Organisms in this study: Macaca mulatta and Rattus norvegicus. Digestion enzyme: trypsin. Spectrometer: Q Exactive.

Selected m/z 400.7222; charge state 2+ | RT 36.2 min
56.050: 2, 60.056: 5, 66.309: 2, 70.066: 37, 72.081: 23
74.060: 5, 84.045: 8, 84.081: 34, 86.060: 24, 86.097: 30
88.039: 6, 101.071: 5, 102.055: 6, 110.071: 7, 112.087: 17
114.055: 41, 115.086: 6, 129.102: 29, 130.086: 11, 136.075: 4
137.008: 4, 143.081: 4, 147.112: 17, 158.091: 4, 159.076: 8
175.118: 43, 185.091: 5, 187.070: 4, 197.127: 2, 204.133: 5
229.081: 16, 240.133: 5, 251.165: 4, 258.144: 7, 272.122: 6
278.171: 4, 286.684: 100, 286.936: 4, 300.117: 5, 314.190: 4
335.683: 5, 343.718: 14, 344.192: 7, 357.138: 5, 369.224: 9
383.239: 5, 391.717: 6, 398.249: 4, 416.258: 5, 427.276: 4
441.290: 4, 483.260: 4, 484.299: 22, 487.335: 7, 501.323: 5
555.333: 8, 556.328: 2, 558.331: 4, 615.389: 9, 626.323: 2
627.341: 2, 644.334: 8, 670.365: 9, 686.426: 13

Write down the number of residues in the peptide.
Peptide length = 7 residues.

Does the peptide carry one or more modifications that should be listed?
Yes - acetylation on the N-terminus.

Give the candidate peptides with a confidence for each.
[Acetyl]-ADAGLRR
Posterior probability: 99%

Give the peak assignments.
175.118 y(1) | 501.323 y(4) | 251.165 y(4)++ | 286.684 y(5)++ | 344.192 y(6)++ | 114.055 b(1) | 229.081 b(2) | 300.117 b(3) | 357.138 b(4) | 626.323 b(6) | 158.091 y(1)-NH3 | 314.190 y(2)-NH3 | 427.276 y(3)-NH3 | 484.299 y(4)-NH3 | 555.333 y(5)-NH3 | 278.171 y(5)-NH3++ | 670.365 y(6)-NH3 | 335.683 y(6)-NH3++ | 86.060 a(1) | 272.122 a(3) | 391.717 precursor-H2O++ | 159.076 int(DA-CO) | 187.070 int(DA) | 398.249 int(AGLR) | 86.097 Imm-L/I | 88.039 Imm-D | 112.087 Imm-R-NH3